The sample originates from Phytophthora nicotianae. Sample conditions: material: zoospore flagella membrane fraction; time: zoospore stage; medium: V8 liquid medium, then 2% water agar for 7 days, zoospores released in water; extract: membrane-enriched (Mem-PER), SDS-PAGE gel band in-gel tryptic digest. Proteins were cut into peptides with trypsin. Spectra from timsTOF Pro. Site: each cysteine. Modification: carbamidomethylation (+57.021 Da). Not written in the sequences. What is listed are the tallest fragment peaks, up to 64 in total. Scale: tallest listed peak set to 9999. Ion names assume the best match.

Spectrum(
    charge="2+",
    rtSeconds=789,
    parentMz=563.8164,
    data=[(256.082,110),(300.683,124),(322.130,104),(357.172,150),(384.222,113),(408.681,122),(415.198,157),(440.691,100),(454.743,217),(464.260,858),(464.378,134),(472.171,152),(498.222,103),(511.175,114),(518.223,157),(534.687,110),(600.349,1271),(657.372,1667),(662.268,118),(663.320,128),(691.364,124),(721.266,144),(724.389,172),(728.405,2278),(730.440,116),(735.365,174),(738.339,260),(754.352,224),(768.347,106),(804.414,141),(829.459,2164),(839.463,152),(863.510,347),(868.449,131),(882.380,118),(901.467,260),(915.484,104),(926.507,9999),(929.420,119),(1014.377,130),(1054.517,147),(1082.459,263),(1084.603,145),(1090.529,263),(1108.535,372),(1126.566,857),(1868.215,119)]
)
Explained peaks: 600.349 (y6); 657.372 (y7); 728.405 (y8); 829.459 (y9); 926.507 (y10)
Candidate: TVPTAGPASGIR [90%]
Modified residues: none
Formula: C48H83N15O16
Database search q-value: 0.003
Precursor neutral mass: 1125.618 Da